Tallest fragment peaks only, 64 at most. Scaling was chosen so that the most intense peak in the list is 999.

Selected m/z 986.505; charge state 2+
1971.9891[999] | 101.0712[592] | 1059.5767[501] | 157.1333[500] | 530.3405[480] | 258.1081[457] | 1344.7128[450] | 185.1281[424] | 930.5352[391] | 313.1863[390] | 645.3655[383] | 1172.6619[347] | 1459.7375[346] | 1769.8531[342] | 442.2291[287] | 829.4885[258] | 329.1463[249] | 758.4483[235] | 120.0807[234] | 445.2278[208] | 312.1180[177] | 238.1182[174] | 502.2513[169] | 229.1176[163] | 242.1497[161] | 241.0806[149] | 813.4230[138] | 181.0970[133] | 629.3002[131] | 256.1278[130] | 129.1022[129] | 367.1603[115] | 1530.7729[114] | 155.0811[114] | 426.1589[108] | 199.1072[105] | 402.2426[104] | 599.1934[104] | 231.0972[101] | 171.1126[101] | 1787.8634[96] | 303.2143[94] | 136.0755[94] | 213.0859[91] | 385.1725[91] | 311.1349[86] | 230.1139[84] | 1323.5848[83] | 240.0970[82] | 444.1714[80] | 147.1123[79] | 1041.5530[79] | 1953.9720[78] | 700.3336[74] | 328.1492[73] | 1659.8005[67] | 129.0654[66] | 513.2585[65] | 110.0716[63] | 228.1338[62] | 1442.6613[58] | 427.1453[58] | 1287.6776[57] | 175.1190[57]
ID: ALQEADGDIETAIDNLRK
Match confidence: near certain
Calculated monoisotopic mass: 1970.9909 Da
Share of listed intensity explained: 74%
Measured neutral mass: 1970.995 Da
Fragment assignments:
1971.9891[999] <precursor> | 101.0712[592] <imm Q> | 1059.5767[501] <y9> | 157.1333[500] <a2> | 530.3405[480] <y4> | 258.1081[457] <internal QE> | 1344.7128[450] <y12> | 185.1281[424] <b2> | 930.5352[391] <y8> | 313.1863[390] <b3> | 645.3655[383] <y5> | 1172.6619[347] <y10> | 1459.7375[346] <y13> | 1769.8531[342] <y16-18> | 442.2291[287] <b4> | 829.4885[258] <y7> | 329.1463[249] <internal QEA> | 758.4483[235] <y6> | 120.0807[234] <unassigned> | 445.2278[208] <unassigned> | 312.1180[177] <unassigned> | 238.1182[174] <unassigned> | 502.2513[169] <unassigned> | 229.1176[163] <internal DI> | 242.1497[161] <internal LQ> | 241.0806[149] <unassigned> | 813.4230[138] <unassigned> | 181.0970[133] <unassigned> | 629.3002[131] <unassigned> | 256.1278[130] <unassigned> | 129.1022[129] <y1-18> | 367.1603[115] <unassigned> | 1530.7729[114] <y14> | 155.0811[114] <unassigned> | 426.1589[108] <unassigned> | 199.1072[105] <unassigned> | 402.2426[104] <unassigned> | 599.1934[104] <unassigned> | 231.0972[101] <internal ET> | 171.1126[101] <unassigned> | 1787.8634[96] <y16> | 303.2143[94] <y2> | 136.0755[94] <unassigned> | 213.0859[91] <internal ET-18> | 385.1725[91] <unassigned> | 311.1349[86] <internal QEA-18> | 230.1139[84] <internal QE-28> | 1323.5848[83] <unassigned> | 240.0970[82] <internal QE-18> | 444.1714[80] <internal QEAD> | 147.1123[79] <y1> | 1041.5530[79] <unassigned> | 1953.9720[78] <unassigned> | 700.3336[74] <unassigned> | 328.1492[73] <unassigned> | 1659.8005[67] <y15> | 129.0654[66] <unassigned> | 513.2585[65] <unassigned> | 110.0716[63] <unassigned> | 228.1338[62] <internal NL> | 1442.6613[58] <b14> | 427.1453[58] <unassigned> | 1287.6776[57] <y11> | 175.1190[57] <unassigned>

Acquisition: Peptides were generated by digestion with trypsin. MS instrument: Q Exactive. Fragments with a clear isotope pattern were recalculated as singly charged ions.